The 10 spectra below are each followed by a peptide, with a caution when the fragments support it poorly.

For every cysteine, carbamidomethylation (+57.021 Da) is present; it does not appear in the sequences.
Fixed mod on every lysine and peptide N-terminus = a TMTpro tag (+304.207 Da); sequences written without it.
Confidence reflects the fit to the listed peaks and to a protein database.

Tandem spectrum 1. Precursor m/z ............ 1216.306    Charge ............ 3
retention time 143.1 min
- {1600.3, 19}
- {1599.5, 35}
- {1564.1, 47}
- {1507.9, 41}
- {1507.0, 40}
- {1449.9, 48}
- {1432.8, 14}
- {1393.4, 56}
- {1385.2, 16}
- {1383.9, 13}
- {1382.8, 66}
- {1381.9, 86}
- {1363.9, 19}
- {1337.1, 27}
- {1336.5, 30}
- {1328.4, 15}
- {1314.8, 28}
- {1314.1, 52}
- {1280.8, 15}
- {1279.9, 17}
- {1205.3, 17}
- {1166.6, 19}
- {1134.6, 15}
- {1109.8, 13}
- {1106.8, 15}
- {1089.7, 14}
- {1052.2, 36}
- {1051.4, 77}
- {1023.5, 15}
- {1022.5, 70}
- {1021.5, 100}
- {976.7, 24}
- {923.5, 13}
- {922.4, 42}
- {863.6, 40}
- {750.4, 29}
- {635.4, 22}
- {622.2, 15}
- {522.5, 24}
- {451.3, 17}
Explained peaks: 451.3 y1; 522.5 y2; 622.2 b3; 635.4 y3; 750.4 y4; 863.6 y5; 922.4 b5; 923.5 b5 isotope; 976.7 y6; 1021.5 b6; 1022.5 b6 isotope; 1089.7 y7; 1279.9 b21++; 1314.1 y22++; 1314.8 b9; 1336.5 b22++; 1507.0 b25++
Putative peptide: MADHYVPVPGGPNNNNYANVELILDIAK
Confidence: 90%

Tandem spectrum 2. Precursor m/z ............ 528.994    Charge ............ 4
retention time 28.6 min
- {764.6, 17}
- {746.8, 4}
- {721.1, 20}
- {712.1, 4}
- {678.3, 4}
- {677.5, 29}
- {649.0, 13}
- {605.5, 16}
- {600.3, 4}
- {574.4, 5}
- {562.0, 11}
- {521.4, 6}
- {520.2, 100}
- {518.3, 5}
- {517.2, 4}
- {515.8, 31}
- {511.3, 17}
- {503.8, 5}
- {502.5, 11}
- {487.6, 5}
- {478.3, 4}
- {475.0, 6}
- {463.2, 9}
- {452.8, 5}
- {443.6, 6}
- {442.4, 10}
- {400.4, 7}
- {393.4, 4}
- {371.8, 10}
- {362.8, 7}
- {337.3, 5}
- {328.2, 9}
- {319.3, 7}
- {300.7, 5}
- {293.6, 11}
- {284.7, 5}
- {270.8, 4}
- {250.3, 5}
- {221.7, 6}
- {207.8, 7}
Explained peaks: 250.3 b2++; 319.3 y3; 337.3 b4++; 442.4 b1; 452.8 b7++; 463.2 y5; 518.3 y10++; 562.0 y11++; 600.3 y6; 605.5 y12++; 649.0 y13++; 677.5 y14++; 721.1 y15++; 764.6 y16++
Putative peptide: HGSSSGSSSSYGQHGSGSR
Confidence: 99%

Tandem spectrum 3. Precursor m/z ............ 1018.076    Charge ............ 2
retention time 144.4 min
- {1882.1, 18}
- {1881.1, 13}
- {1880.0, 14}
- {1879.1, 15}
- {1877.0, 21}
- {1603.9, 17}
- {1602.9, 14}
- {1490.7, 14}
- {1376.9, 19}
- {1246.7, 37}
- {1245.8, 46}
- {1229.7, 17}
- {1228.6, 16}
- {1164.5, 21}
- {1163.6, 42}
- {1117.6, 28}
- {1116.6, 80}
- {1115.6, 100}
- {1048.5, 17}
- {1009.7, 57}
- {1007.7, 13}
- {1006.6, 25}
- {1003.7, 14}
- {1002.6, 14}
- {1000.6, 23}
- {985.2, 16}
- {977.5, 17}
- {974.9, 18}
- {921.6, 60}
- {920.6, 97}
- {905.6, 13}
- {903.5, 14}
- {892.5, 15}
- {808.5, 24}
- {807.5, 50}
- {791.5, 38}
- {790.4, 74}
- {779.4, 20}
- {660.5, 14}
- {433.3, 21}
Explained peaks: 433.3 b1; 660.5 b3; 779.4 a4; 790.4 y8; 791.5 y8 isotope; 807.5 b4; 808.5 b4 isotope; 892.5 a5; 903.5 b5-NH3; 905.6 y9; 920.6 b5; 921.6 b5 isotope; 1000.6 b6-NH3 or y10-H2O; 1115.6 y11; 1116.6 y11 isotope; 1228.6 y12; 1245.8 b8; 1246.7 b8 isotope; 1602.9 y15; 1603.9 y15 isotope
Putative peptide: QLNFIPIDLGSLSSAR
Confidence: 90%

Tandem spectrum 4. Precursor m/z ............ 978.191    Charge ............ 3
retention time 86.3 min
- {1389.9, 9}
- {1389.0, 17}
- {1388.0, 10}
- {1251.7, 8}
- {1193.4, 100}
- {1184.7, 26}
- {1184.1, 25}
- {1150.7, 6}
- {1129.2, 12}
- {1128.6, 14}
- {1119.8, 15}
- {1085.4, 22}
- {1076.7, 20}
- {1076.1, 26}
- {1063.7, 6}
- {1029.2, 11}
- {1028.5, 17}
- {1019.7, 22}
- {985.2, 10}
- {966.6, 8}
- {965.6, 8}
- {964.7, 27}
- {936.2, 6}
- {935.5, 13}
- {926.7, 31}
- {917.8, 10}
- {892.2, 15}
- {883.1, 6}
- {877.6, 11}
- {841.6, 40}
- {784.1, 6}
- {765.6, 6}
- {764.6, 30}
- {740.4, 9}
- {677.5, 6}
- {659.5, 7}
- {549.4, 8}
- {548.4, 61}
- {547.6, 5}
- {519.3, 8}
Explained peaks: 519.3 b4++; 548.4 y2; 549.4 y2 isotope; 659.5 y3-H2O; 677.5 y3; 740.4 b8++; 764.6 y4; 765.6 y4 isotope; 784.1 b9++; 841.6 b10++; 877.6 y5; 883.1 b11-H2O++; 892.2 b11++; 926.7 b12-H2O++; 935.5 b12++; 964.7 y6; 965.6 y6 isotope; 985.2 b13++; 1019.7 b4-H2O or b14-H2O++; 1028.5 b14++; 1063.7 y7; 1076.1 b15-H2O++; 1085.4 b15++; 1119.8 b16-H2O++; 1128.6 b16++; 1150.7 y8; 1193.4 b17++; 1251.7 y9
Putative peptide: KANDEANQSDTSVSLSEPK
Confidence: 99%

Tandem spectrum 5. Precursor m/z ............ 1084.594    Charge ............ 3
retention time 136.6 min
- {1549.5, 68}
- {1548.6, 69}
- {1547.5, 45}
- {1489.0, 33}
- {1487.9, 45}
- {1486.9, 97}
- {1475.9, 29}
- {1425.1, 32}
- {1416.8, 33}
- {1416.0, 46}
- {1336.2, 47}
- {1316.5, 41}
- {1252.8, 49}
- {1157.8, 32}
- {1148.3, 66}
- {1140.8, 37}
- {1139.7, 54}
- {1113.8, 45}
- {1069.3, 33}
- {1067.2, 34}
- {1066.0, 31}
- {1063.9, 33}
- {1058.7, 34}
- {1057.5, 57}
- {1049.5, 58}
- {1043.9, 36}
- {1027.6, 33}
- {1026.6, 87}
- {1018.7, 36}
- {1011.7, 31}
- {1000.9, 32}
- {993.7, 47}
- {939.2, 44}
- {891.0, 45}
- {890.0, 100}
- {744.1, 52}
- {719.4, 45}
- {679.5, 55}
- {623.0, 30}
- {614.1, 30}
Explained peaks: 719.4 b4; 744.1 y10++; 939.2 y13++; 1000.9 b15++; 1026.6 y6; 1027.6 y6 isotope; 1057.5 b16++; 1113.8 b17++; 1139.7 y7; 1140.8 y7 isotope; 1252.8 y8; 1336.2 b21++; 1425.1 y22++; 1486.9 y10; 1487.9 y10 isotope
Putative peptide: VSLDNQEATIVYQPHLISVEEMK
Confidence: 90%

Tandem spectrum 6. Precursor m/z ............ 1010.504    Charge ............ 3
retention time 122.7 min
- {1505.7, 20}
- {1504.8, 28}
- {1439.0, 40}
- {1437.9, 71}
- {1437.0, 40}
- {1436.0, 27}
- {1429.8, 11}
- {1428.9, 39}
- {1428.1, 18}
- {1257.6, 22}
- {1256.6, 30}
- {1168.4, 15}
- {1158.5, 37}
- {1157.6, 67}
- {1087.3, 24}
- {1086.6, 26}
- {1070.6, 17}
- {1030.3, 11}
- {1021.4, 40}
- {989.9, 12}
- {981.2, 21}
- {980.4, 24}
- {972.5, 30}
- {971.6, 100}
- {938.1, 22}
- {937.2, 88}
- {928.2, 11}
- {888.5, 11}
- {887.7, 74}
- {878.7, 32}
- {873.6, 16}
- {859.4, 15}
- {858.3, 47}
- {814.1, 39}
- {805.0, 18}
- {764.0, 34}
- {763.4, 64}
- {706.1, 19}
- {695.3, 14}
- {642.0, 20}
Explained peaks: 642.0 b6++; 695.3 y6; 706.1 b7++; 763.4 b8++; 814.1 b9++; 858.3 y7; 859.4 y7 isotope; 878.7 b10-H2O++; 887.7 b10++; 928.2 b11-H2O++; 937.2 b11++; 971.6 y8 or b12-H2O++; 980.4 b12++; 1030.3 b13++; 1070.6 y9; 1086.6 b14++; 1157.6 y10; 1158.5 y10 isotope; 1168.4 b15++; 1256.6 y11; 1257.6 y11 isotope; 1428.1 b20++; 1504.8 y13; 1505.7 y13 isotope
Putative peptide: KEGTEEQDTFVSVIYCSGTDR
Confidence: 99%

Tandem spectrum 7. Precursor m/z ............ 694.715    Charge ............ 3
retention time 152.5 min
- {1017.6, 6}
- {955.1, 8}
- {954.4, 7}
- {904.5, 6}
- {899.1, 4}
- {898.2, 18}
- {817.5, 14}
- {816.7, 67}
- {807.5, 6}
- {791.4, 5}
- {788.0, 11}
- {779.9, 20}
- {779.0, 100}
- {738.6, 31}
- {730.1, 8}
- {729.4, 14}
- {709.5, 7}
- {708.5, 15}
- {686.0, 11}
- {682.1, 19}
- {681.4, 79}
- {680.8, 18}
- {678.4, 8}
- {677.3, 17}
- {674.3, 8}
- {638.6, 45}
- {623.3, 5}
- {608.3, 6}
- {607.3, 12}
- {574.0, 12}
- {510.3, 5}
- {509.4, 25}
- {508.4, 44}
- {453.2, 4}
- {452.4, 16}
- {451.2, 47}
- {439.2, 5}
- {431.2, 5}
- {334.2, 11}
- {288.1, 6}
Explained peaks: 288.1 y2; 451.2 y3; 452.4 y3 isotope; 508.4 y4; 574.0 b7++; 607.3 y5; 608.3 y5 isotope; 638.6 b8++; 708.5 y6; 709.5 y6 isotope; 729.4 b10-H2O++; 738.6 b10++; 779.0 b11-H2O++; 788.0 b11++; 791.4 b4; 807.5 y7; 816.7 b12++; 898.2 b13++; 904.5 b5; 954.4 b14++; 1017.6 b6
Putative peptide: EIEDIIEEVTVGYIR
Confidence: 99%

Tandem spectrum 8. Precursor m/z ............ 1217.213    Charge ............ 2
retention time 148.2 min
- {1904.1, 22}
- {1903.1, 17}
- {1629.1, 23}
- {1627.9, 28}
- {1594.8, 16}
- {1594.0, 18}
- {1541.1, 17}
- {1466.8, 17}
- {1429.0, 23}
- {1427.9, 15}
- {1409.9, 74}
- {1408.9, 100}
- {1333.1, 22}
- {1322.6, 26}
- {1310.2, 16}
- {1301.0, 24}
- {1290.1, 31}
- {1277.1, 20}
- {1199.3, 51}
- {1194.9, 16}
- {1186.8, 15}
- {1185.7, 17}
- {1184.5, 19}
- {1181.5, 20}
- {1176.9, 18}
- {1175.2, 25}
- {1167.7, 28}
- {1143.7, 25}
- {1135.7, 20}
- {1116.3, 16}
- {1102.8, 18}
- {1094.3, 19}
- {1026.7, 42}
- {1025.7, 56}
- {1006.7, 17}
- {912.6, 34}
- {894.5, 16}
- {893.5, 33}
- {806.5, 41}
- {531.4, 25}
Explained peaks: 531.4 b2; 806.5 y4; 893.5 y5; 894.5 y5 isotope; 1006.7 y6; 1427.9 b10; 1541.1 b11; 1594.0 y11; 1594.8 y11 isotope; 1627.9 b12; 1629.1 b12 isotope; 1903.1 y14; 1904.1 y14 isotope
Putative peptide: LLPVINTMLQLSPEEK
Confidence: 90%

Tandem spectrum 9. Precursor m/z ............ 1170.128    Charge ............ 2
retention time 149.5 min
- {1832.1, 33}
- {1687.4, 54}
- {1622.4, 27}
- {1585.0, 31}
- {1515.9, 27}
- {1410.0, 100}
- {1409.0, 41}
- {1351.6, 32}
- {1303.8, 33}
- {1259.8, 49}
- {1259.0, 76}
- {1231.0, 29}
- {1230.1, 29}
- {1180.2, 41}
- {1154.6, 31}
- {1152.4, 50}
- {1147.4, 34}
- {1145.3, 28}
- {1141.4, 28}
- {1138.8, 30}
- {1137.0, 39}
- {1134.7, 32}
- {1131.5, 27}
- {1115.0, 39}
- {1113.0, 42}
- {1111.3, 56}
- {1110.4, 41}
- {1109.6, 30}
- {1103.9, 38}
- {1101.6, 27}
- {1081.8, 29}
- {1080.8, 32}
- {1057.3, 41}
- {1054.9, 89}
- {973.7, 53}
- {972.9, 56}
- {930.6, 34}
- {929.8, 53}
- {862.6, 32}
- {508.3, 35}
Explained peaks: 508.3 y4; 1832.1 b14
Putative peptide: DSLIQSLATQLELDGFER
Confidence: 60%

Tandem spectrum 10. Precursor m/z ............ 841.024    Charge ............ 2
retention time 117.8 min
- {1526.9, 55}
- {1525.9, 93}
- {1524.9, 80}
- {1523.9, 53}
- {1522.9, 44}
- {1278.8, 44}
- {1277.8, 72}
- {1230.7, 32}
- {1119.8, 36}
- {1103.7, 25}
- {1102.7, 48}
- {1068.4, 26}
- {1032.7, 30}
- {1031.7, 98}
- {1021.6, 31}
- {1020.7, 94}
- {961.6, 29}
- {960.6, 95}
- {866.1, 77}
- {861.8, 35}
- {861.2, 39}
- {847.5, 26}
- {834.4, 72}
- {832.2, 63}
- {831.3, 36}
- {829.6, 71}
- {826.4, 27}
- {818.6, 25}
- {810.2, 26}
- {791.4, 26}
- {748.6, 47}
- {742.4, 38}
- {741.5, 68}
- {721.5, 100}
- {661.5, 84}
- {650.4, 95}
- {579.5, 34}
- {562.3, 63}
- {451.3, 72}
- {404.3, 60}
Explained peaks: 404.3 b1; 451.3 y1; 562.3 b3; 579.5 y2; 650.4 y3; 661.5 b4; 721.5 y4; 748.6 b5; 832.2 precursor-H2O++; 834.4 y5; 847.5 b6; 960.6 b7; 961.6 b7 isotope; 1020.7 y7; 1021.6 y7 isotope; 1031.7 b8; 1032.7 b8 isotope; 1102.7 b9; 1103.7 b9 isotope; 1119.8 y8; 1230.7 b10; 1277.8 y10; 1278.8 y10 isotope
Putative peptide: VSAVSVLAAQK
Confidence: 99%

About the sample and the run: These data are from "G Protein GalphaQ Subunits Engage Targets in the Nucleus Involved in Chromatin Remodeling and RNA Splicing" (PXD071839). Origin (species): Homo sapiens. Proximity labeling screen to identify signaling partners of the G protein alpha subunit Galphaq in HEK293A cells using TurboID fused to wild-type or constitutively active (Q209L) Galphaq, with a plasma membrane-targeted TurboID-CaaX as a non-specific control, each in triplicate. Biotinylated proteins were captured by streptavidin and quantified by TMT10plex multiplexed LC-MS/MS. Sample details: strain: HEK293A; material: cells; extract: streptavidin pulldown of biotinylated proteins; multiplexed conditions: Galphaq(Q209L)-TurboID, Galphaq(wild type)-TurboID, TurboID-CaaX control. The protease here was trypsin. Instrument used: Orbitrap Fusion. Fragmentation used: CID. Low-resolution MS/MS; allow 0.5 m/z on fragment masses.